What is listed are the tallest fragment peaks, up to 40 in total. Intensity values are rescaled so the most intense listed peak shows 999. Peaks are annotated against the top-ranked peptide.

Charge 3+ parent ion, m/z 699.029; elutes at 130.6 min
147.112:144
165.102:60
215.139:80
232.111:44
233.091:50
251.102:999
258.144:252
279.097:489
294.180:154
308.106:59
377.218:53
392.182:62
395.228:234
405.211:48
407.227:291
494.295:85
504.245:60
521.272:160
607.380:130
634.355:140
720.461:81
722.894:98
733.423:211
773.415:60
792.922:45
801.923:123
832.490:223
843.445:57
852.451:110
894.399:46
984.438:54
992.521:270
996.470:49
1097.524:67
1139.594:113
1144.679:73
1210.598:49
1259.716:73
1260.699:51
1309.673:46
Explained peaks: 147.112 y1; 215.139 int LT; 251.102 a2; 279.097 b2; 294.180 y2; 377.218 y3-H2O; 392.182 b3; 395.228 y3; 494.295 y4; 607.380 y5; 720.461 y6; 722.894 y13^2+; 773.415 y14^2+; 792.922 y15-H2O^2+; 801.923 y15^2+; 843.445 y16-H2O^2+; 852.451 y16^2+; 1144.679 y10
Assignment: DYLTGTGQDSSHLILVTFK
Confidence: near certain
PTMs: none
Elemental formula: C94H147N23O31
Calculated monoisotopic mass: 2094.0633 Da
Share of listed intensity explained: 56%
Source protein: WD repeat and coiled-coil-containing protein (Wdcp, Q6NV72)
Location: 299-317
Organism: Mus musculus
Neutral mass: 2094.065 Da

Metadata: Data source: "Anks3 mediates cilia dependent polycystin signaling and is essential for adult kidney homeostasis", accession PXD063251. This sample is of Mus musculus origin. Anti-Anks3 immunoprecipitation with Protein G magnetic beads; SDS-PAGE, 75 kDa band excised, in-gel reduction, alkylation and trypsin digestion; nanoACQUITY C18 nanoLC, Orbitrap HCD MS/MS, label-free quantitation, triplicate injections. Conditions of this sample: strain: Pkd1 flox/flox; Pax8rtTA; TetOCre; material: primary kidney cell culture; extract: anti-Anks3 immunoprecipitate, 75 kDa gel band. Digestion of the proteins employed trypsin. The instrument in this experiment was Q Exactive Plus.